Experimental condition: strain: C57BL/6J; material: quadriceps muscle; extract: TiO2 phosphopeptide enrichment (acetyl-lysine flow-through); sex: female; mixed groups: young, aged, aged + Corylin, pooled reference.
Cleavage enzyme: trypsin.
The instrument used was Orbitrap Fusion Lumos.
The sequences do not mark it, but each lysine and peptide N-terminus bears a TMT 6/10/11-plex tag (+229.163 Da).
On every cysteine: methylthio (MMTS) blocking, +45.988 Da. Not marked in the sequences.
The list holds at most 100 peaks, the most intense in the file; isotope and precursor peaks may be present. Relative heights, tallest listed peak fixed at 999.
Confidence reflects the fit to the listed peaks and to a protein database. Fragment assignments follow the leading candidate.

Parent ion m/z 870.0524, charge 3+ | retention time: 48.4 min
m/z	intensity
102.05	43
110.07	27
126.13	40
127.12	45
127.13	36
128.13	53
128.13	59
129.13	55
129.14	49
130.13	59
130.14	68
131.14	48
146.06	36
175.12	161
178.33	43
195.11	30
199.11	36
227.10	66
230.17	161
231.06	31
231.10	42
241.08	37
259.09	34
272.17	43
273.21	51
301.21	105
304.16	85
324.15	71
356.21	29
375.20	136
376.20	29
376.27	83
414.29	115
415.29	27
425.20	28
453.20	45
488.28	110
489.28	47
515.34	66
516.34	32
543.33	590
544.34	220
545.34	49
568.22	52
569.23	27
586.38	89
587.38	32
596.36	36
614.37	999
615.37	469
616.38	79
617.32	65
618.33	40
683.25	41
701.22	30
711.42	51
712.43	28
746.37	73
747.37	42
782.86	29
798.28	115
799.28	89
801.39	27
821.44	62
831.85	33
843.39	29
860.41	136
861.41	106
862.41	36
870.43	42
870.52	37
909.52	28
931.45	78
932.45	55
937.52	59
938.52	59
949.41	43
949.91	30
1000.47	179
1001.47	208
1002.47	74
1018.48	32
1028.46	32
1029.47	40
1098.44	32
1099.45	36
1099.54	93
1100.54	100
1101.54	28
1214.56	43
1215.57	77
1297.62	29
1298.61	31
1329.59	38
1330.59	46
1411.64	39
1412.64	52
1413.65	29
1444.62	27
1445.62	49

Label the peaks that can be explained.
102.05,E immonium
126.13,reporter ion
127.12,reporter ion
127.13,reporter ion
128.13,reporter ion
128.13,reporter ion
129.13,reporter ion
129.14,reporter ion
130.13,reporter ion
130.14,reporter ion
131.14,reporter ion
175.12,y1
195.11,int. PP
199.11,int. PE-CO
227.10,int. PE
230.17,whole tag
231.06,int. DD
231.10,int. EE-CO
241.08,int. EE-H2O
259.09,int. EE
273.21,a1
301.21,b1
304.16,y2
324.15,int. PPE
375.20,y3
376.20,y3 M+1
414.29,b2
415.29,b2 M+1
453.20,int. PPEE
488.28,y4
489.28,y4 M+1
515.34,a3
516.34,a3 M+1
543.33,b3
544.34,b3 M+1
545.34,b3 M+2
568.22,int. PPEED
569.23,int. PPEED M+1
586.38,a4
587.38,a4 M+1
596.36,b4-H2O
614.37,b4
615.37,b4 M+1
616.38,b4 M+2
617.32,y5
618.33,y5 M+1
683.25,int. PPEEDD
701.22,int. PEEDDD
711.42,b5
712.43,b5 M+1
746.37,y6
747.37,y6 M+1
843.39,y7-NH3
860.41,y7
861.41,y7 M+1
862.41,y7 M+2
909.52,a7
931.45,y8
932.45,y8 M+1
937.52,b7
938.52,b7 M+1
1000.47,y9-H3PO4
1001.47,y9-H3PO4 M+1
1002.47,y9-H3PO4 M+2
1098.44,y9
1099.45,y9 M+1
1099.54,y10-H3PO4
1100.54,y10-H3PO4 M+1
1101.54,y10-H3PO4 M+2
1214.56,y11-H3PO4
1329.59,y12-H3PO4
1330.59,y12-H3PO4 M+1
1411.64,b11
1412.64,b11 M+1
1413.65,b11 M+2
1444.62,y13-H3PO4

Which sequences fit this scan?
#1 ALEAPPEEDDDVS[Phospho]ANEELAER (confident, 99%)

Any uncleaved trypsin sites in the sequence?
Missed cleavages: none.

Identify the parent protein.
U2 small nuclear ribonucleoprotein auxiliary factor 35 kDa subunit-related protein 2-like (Zrsr2-ps1, Q64707), residues 38 to 58; the same sequence is also encoded elsewhere (other genes: 1).

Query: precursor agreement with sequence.
Against the calculated m/z of 870.0549, the error is -2.8 ppm.

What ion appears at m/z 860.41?
At m/z 860.41 the ion is y7, which denotes the last 7 residues (NEELAER), charge 1+.